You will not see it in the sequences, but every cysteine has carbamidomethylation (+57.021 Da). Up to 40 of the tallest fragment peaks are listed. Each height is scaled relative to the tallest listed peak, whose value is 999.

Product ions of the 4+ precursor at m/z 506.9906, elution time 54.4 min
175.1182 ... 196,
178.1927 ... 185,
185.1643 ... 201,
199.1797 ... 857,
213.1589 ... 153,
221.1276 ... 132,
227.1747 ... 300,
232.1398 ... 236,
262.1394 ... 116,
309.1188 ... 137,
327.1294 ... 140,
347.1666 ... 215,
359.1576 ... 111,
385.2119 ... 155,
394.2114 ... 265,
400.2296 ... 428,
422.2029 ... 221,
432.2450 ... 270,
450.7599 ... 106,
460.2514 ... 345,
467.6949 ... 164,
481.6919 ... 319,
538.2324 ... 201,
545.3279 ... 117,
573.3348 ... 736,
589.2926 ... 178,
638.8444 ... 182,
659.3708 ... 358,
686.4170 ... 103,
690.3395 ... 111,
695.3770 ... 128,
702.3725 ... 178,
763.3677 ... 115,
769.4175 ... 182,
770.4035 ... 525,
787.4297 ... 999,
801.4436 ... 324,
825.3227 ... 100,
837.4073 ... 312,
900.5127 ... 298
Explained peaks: y6+ 690.3395 | y7+ +F 837.4073 | b7+ 825.3227 | b8++ +H 481.6919 | b9++ +L 538.2324 | b9+++ 359.1576
Matches:
1. PDDHTVCHLLFANQTEK | 75%
2. another sequence or form | 25%

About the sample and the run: Sample source (organism): Homo sapiens. The digest was prepared with trypsin. The instrument used was Orbitrap Fusion Lumos.